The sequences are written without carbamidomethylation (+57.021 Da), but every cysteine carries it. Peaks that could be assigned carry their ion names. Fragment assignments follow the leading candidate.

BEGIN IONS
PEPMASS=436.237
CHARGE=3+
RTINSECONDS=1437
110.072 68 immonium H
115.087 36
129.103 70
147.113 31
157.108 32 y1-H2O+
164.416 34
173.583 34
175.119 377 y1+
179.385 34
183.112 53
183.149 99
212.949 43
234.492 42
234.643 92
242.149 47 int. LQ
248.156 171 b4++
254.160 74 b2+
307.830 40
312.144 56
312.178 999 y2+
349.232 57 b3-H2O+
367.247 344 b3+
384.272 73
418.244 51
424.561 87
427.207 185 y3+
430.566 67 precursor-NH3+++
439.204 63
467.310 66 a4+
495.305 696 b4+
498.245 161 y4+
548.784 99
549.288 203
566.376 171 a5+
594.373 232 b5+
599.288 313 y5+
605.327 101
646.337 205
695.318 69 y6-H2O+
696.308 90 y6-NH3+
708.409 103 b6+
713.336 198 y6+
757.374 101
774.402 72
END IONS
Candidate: RPLQVNTADHR
Estimated confidence: near certain, 99%
Elemental formula: C54H91N21O17 | Calculated mass: 1305.6902 Da | Cleavages seen: 9 of 10 | Organism: Homo sapiens | Neutral mass: 1305.689 Da | Order not shown by the fragments: R1-P2

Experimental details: Source species: Homo sapiens. Fragmentation | HCD.